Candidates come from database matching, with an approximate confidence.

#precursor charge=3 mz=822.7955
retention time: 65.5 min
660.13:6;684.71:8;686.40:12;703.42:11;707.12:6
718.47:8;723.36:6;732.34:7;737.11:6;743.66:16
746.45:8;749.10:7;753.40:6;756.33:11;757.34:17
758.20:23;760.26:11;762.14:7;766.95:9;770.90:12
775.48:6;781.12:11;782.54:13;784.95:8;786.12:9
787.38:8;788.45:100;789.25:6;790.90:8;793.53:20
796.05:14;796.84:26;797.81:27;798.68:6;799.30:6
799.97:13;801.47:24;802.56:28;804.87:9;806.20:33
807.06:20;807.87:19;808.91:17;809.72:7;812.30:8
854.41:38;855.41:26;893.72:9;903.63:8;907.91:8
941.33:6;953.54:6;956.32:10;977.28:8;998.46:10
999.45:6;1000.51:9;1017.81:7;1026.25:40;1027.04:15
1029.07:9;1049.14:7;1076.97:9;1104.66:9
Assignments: 757.34 (y7 or b14++) | 796.05 (y15++) | 854.41 (y8) | 953.54 (y9) | 1026.25 (y19++)
Top hit: (cam)-SGLTPLHLVSQEGHVPVADVLIK, probability 30%

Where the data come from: Digestion enzyme: trypsin. The spectra were recorded with CID fragmentation. Fragment masses are of low resolution, good to about 0.5 m/z.